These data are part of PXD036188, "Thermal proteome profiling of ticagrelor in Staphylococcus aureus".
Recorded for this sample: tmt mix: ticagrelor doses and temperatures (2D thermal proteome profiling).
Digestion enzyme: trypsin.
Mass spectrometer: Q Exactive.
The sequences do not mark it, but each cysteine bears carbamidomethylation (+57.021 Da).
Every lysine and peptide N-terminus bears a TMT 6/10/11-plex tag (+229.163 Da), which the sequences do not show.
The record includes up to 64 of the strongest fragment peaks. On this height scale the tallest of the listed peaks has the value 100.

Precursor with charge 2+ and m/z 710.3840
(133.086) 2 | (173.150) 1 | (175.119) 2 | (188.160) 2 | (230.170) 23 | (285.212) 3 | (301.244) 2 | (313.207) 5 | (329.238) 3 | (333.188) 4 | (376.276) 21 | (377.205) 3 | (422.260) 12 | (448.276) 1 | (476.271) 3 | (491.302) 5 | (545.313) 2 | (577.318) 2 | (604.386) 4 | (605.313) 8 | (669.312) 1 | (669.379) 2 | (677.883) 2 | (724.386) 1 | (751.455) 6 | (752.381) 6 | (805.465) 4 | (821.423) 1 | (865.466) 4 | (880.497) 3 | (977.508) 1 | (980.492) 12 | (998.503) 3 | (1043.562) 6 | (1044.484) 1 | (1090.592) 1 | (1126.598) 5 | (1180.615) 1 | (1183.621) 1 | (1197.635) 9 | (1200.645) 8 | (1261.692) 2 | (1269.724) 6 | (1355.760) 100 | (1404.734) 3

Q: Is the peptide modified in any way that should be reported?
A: Yes, record oxidation on M1.

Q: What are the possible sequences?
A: M[+15.9949]YEFLDK - 0.99

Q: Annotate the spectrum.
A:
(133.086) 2 ? | (173.150) 1 ? | (175.119) 2 ? | (188.160) 2 ? | (230.170) 23 whole tag | (285.212) 3 ? | (301.244) 2 ? | (313.207) 5 ? | (329.238) 3 ? | (333.188) 4 ? | (376.276) 21 y1 | (377.205) 3 b1 | (422.260) 12 ? | (448.276) 1 ? | (476.271) 3 b2-CH4SO | (491.302) 5 y2 | (545.313) 2 ? | (577.318) 2 ? | (604.386) 4 y3 | (605.313) 8 b3-CH4SO | (669.312) 1 b3 | (669.379) 2 ? | (677.883) 2 ? | (724.386) 1 ? | (751.455) 6 y4 | (752.381) 6 b4-CH4SO | (805.465) 4 ? | (821.423) 1 ? | (865.466) 4 b5-CH4SO | (880.497) 3 y5 | (977.508) 1 ? | (980.492) 12 b6-CH4SO | (998.503) 3 ? | (1043.562) 6 y6 | (1044.484) 1 b6 | (1090.592) 1 ? | (1126.598) 5 ? | (1180.615) 1 ? | (1183.621) 1 ? | (1197.635) 9 ? | (1200.645) 8 ? | (1261.692) 2 ? | (1269.724) 6 ? | (1355.760) 100 ? | (1404.734) 3 ?